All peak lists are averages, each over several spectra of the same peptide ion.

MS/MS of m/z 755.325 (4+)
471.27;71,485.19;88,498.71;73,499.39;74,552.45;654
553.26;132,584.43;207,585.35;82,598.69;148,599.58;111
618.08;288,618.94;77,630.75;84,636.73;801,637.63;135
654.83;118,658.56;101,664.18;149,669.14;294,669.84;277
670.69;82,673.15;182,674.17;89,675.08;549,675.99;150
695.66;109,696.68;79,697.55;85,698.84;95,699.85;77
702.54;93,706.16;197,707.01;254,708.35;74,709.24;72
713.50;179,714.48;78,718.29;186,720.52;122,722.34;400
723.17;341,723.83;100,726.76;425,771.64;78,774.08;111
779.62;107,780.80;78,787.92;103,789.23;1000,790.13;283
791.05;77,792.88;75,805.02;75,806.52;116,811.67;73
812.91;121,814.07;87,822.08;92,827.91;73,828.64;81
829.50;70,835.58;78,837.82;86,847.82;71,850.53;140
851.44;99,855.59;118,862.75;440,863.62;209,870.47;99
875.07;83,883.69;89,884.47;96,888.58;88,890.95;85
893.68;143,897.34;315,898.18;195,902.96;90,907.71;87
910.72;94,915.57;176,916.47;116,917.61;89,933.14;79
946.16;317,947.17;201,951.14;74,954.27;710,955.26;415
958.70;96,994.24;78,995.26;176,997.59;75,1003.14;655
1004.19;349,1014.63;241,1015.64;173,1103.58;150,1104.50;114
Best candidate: KNDLLEDSVNS[+79.9663]FDLNMPC[+57.0215]SC[+57.0215]SSHLR
Match confidence: moderate, 80%
Next best: KNDLLEDS[+79.9663]VNSFDLNMPC[+57.0215]SC[+57.0215]SSHLR (very low, 15%)
The doubt is over which residue is modified.
What each peak is under the best match: 471.27 is b4, 552.45 is y9 2+, 584.43 is b5, 585.35 is b5 isotope, 675.08 is y11 2+, 789.23 is y13 2+, 862.75 is y14 2+, 897.34 is b8-H2O or y15-H3PO4 2+, 915.57 is b8, 916.47 is b8 isotope, 946.16 is y15 2+, 1003.14 is y16 2+, 1014.63 is b9, 1015.64 is b9 isotope, 1103.58 is y9, 1104.50 is y9 isotope

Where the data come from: The sample was sourced from Plasmodium falciparum. Tandem mass spectra were obtained by CID. The fragment scans are low resolution (about ±0.5 m/z).